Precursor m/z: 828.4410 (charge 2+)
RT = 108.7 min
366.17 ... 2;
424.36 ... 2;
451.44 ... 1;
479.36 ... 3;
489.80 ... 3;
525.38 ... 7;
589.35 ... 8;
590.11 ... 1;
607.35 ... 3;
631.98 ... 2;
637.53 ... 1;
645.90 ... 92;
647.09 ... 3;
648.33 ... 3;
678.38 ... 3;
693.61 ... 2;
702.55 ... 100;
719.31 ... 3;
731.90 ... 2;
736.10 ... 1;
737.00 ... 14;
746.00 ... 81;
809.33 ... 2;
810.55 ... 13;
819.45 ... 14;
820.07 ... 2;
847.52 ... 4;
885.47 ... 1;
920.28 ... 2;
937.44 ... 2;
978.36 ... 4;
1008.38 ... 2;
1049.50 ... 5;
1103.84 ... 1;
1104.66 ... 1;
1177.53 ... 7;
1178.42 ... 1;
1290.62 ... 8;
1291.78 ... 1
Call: (tmtpro)-GNTAAQMAQILSF
Estimated confidence: firm, 99%
Next best: -
PTMs: a TMTpro tag on the N-terminus | Theoretical neutral mass: 1654.8673 Da | Precursor error: +0.1 ppm | Share of listed intensity explained: 19% | Precursor neutral mass: 1654.867 Da | Termini: one end was not made by the enzyme
What each peak is:
366.17	y3
479.36	y4
607.35	y5
678.38	y6
809.33	y7
937.44	y8
1008.38	y9
648.33	b4
719.31	b5
847.52	b6
978.36	b7
1049.50	b8
1177.53	b9
1290.62	b10
589.35	y5-H2O
819.45	prec-H2O++
1178.42	b9 13C
1291.78	b10 13C

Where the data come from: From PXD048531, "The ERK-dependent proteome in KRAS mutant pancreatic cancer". Species of origin: Homo sapiens. Urea lysis, reduction/alkylation, LysC/trypsin digestion, TMTpro 16-plex labelling, high-pH RP fractionation (24 proteome fractions; Fe-NTA then TiO2 phosphoenrichment), nanoLC C18 120 min on Orbitrap Fusion Lumos, SPS-MS3 for proteome, HCD MS2 for phosphoproteome. Recorded for this sample: material: cultured cells; health: pancreatic ductal adenocarcinoma (KRAS mutant); extract: total peptides (global proteome); multiplexed conditions: SCH772984 1 uM vs vehicle (DMSO), 1 h and 24 h; fraction: 16. The digestion used trypsin. MS/MS on Orbitrap Fusion Lumos, fragmentation by CID. The fragment scans are low resolution (about ±0.5 m/z).